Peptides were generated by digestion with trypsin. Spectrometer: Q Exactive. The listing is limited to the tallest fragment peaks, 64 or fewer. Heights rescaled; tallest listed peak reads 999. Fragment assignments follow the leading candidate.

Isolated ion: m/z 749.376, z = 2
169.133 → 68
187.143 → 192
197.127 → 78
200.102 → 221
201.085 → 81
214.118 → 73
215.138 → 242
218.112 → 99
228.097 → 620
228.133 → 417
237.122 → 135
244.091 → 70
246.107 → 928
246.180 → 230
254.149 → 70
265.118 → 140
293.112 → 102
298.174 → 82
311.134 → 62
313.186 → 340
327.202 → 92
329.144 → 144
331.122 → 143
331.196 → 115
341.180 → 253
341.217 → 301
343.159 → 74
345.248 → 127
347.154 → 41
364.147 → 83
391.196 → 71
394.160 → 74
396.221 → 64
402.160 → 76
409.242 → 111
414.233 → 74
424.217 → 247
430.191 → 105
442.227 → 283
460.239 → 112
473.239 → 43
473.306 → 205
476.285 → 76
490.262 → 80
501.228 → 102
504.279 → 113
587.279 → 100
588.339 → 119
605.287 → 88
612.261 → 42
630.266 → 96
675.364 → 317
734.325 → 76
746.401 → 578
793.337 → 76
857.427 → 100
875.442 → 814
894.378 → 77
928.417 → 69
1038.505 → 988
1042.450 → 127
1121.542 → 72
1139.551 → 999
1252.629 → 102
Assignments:
246.180 → y2
345.248 → y3
473.306 → y4
675.364 → y6
746.401 → y7
875.442 → y8
1038.505 → y9
1139.551 → y10
1252.629 → y11
246.107 → b3
460.239 → b5
857.427 → y8-H2O
1121.542 → y10-H2O
228.097 → b3-H2O
341.180 → b4-H2O
442.227 → b5-H2O
605.287 → b6-H2O
734.325 → b7-H2O
218.112 → a3
187.143 → internal-TL-CO
197.127 → internal-TL-H2O
201.085 → internal-EA
215.138 → internal-TL
228.133 → internal-QV
237.122 → internal-TY-CO
244.091 → internal-DQ
265.118 → internal-TY
293.112 → internal-YE
327.202 → internal-QVV
331.122 → internal-SDQ
343.159 → internal-DQV
364.147 → internal-YEA
394.160 → internal-TYE
402.160 → internal-ASDQ
430.191 → internal-SDQV
Candidates:
  SGTLTYEASDQVVK (confidence 0.99)
Formula: C64H104N16O25 | Theoretical neutral mass: 1496.7359 Da | Stretches of unproven order: S1-T3, S9-D10, V13-K14